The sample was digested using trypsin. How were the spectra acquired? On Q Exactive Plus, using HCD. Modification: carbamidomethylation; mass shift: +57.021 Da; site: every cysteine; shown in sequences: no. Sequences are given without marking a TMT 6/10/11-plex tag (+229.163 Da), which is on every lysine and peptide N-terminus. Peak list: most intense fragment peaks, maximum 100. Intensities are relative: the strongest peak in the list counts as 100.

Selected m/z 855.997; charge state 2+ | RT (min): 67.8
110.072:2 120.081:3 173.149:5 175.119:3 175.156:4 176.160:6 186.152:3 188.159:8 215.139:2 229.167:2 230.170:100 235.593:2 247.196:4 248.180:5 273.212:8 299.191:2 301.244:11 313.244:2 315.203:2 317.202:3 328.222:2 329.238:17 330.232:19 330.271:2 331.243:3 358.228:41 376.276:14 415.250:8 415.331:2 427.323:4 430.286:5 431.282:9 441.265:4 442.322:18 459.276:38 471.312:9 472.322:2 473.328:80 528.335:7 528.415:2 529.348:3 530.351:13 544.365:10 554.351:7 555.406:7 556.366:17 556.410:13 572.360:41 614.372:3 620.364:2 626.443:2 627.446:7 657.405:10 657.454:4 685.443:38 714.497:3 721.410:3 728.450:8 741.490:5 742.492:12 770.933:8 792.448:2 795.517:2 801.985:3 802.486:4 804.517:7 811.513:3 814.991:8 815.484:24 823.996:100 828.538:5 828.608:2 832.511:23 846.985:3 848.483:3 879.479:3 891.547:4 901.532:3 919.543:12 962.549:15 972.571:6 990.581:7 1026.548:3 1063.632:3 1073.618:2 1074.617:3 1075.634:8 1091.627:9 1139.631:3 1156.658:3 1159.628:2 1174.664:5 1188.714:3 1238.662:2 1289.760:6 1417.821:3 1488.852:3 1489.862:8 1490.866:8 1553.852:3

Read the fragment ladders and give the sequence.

The neutral mass calculated from the precursor m/z 855.997 and charge 2+ is 1709.979 Da.

y ladder, starting at 19.018 for water plus a proton, read from the C-terminus:
y1 376.276: +357.258 = K(+229.16)
y2 473.328: +97.052 = P
y3 620.364: +147.036 = M(+15.99)
y4 721.410: +101.046 = T
y5 792.448: +71.038 = A
y6 879.479: +87.031 = S
y7 1026.548: +147.069 = F
y8 1139.631: +113.083 = L/I
MH+ - last y ion: 571.36 = a gap that may be R + W, after taking off the terminal +229.16 (this step gives no order)

b ions read from the N-terminal end; the starting point is a proton (1.007):
b1 358.228: +357.221 = Q with the terminal +229.16
b2 459.276: +101.048 = T
b3 572.360: +113.084 = L/I
b4 685.443: +113.083 = L/I
b5 832.511: +147.068 = F
b6 919.543: +87.032 = S
b7 990.581: +71.038 = A
b8 1091.627: +101.046 = T
b9 1238.662: +147.035 = M(+15.99)
Last b ion to whole peptide (MH+, less water): 454.31 = a gap that may be K(+229.16) + P (this step gives no order)

Match: QTLLFSATM(ox)PK, calculated mass 1709.979 Da. The masses do not tell L from I, so that choice is not read from the ladders.

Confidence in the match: confident, 99%
Interpreted peaks:
immonium F	120.08
internal-TL	215.14
cleaved tag	230.17
internal-TLL	328.22
a1	330.23
b1	358.23
y1	376.28
a2	431.28
b2-H2O	441.27
b2	459.28
y2	473.33
a3	544.37
b3-H2O	554.35
y3-CH4SO	556.37
b3	572.36
y3	620.36
b4	685.44
y4	721.41
y5-CH4SO	728.45
y5	792.45
a5	804.52
b5-NH3	815.48
precursor-CH4SO++	824.00
b5	832.51
precursor-H2O++	846.99
y6	879.48
a6	891.55
b6-H2O	901.53
b6	919.54
y7-CH4SO	962.55
b7-H2O	972.57
b7	990.58
y7	1026.55
a8	1063.63
b8-H2O	1073.62
y8-CH4SO	1075.63
b8	1091.63
y8	1139.63
b9-CH4SO	1174.66
y9-CH4SO	1188.71
b9	1238.66
y10-CH4SO	1289.76